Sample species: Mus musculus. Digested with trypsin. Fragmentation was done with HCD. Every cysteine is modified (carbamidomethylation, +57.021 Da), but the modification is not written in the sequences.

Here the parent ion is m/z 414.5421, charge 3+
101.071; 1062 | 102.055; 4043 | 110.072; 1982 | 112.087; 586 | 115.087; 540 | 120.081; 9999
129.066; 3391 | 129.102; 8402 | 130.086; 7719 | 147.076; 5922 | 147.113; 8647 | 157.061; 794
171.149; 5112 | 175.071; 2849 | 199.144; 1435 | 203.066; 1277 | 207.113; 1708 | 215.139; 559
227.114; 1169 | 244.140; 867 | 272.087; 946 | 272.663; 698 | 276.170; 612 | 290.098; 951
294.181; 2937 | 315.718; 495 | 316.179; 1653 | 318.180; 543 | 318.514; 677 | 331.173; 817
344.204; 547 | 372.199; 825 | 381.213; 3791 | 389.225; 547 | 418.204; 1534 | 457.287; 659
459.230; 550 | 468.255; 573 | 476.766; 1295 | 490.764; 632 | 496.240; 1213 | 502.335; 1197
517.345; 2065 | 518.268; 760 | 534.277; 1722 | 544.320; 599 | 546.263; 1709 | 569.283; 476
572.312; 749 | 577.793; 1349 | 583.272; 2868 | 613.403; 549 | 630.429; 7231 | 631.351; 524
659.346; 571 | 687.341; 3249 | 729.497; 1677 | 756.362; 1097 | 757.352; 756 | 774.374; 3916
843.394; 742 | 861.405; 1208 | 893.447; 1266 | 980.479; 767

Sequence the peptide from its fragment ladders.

The uncharged mass of the precursor at m/z 414.5421 (3+) is 1240.604 Da.

y ions, from the C-terminus, starting at water plus a proton (19.018):
y1 147.113: +128.095 = K
y2 294.181: +147.068 = F
y3 381.213: +87.032 = S
y4 496.240: +115.027 = D
y5 583.272: +87.032 = S
Whole peptide (MH+) minus the last y ion: 658.34 = a stretch that the mass alone does not identify

Beginning at a proton (1.007), read the b ions from the N-terminus:
b2 175.071: +174.064 = a mass that would fit S + S
b4 418.204: +243.133 = tentatively D + K, or R + S, order unknown
b5 546.263: +128.059 = Q
b6 659.346: +113.083 = L/I
b8 861.405: +202.059 = tentatively A + M, or D + S, order unknown
Delta mass, final b ion to full peptide (MH+ minus water): 362.20 = a stretch that the mass alone does not identify

From these steps alone: (174.064 Da)(243.133 Da)QLSDSFK. L = Leu or Ile.

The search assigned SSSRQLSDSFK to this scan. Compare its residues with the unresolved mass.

174.064 = SS (calculated 174.064)
243.133 = SR (calculated 243.133)
Peptide mass: 1240.605 Da (calculated).

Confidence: high
What each peak is: y1 at 147.113, y2 at 294.181, y3 at 381.213, y4 at 496.240, y5 at 583.272, y8^2 at 490.764, y9^2 at 534.277, y10^2 at 577.793, b2 at 175.071, b4 at 418.204, b5 at 546.263, b6 at 659.346, b8 at 861.405, y1-18 at 129.102, y1-17 at 130.086, y2-18 at 276.170, y10-17^2 at 569.283, b2-18 at 157.061, b8-18 at 843.394, a2 at 147.076, a5 at 518.268, a6 at 631.351, SD internal at 203.066, SR internal at 244.140, SDS-18 internal at 272.087, SDS internal at 290.098, SSR internal at 331.173, SRQ internal at 372.199, SSRQ internal at 459.230, imm(Q) at 101.071, imm(R-17) at 112.087, imm(F) at 120.081